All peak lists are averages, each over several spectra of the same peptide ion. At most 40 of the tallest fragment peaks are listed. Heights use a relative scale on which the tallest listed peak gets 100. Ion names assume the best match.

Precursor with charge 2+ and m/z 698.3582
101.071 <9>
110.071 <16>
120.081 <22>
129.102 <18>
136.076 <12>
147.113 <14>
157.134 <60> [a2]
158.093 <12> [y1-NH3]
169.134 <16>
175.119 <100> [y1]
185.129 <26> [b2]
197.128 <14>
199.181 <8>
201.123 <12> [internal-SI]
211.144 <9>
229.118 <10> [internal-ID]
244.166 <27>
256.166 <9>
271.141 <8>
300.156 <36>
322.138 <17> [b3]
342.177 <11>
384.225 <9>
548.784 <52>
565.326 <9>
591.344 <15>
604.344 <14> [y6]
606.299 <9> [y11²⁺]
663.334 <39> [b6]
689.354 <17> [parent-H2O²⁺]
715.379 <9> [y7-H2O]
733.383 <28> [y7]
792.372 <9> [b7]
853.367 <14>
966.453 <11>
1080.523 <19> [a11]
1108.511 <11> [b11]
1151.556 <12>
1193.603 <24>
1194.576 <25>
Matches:
1. AIDLIDEAASSIR with a sodium ion in place of a proton (+21.982 Da) (unlocalised), probability 99%
Protein match: Chaperone protein ClpB (clpB, P63284) | Organism: Escherichia coli

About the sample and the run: Sampled organism(s): Escherichia coli. Fragmentation mode: HCD.